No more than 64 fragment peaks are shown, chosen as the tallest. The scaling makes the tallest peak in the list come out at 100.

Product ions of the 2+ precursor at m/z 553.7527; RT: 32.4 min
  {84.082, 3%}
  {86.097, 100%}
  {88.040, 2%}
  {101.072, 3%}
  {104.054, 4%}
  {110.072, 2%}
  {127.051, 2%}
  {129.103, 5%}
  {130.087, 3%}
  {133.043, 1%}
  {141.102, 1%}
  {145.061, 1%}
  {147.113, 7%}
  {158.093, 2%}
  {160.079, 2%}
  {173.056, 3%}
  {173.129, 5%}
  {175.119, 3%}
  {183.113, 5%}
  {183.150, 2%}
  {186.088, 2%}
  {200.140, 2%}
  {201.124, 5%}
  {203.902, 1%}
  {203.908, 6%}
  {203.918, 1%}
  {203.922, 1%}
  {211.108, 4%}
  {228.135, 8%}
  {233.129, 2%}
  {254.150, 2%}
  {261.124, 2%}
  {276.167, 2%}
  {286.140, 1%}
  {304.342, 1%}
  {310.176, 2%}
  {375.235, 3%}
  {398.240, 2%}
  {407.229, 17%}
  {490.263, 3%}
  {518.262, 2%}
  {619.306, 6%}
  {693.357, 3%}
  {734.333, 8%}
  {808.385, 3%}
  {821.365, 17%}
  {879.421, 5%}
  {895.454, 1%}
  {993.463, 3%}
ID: GDISDEDVTR (0.99)
Mods: none
Formula: C43H71N13O21
Matched intensity: 61%
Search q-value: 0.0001
Observed mass: 1105.491 Da
Annotation: 175.119 (y1); 276.167 (y2); 375.235 (y3); 490.263 (y4); 619.306 (y5); 734.333 (y6); 821.365 (y7); 173.056 (b2); 286.140 (b3); 158.093 (y1-NH3); 145.061 (a2); 173.129 (IS-CO internal); 183.113 (IS-H2O internal); 201.124 (IS internal); 86.097 (imm(L/I)); 88.040 (imm(D))
Probably co-isolated: INADSAQPYK [z=2] - 147.113 (y1); 228.135 (b2); 310.176 (y2); 407.229 (y3); 693.357 (y6); 808.385 (y7); 879.421 (y8); 993.463 (y9)

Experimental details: Digestion protease: trypsin. Instrument used: Q Exactive.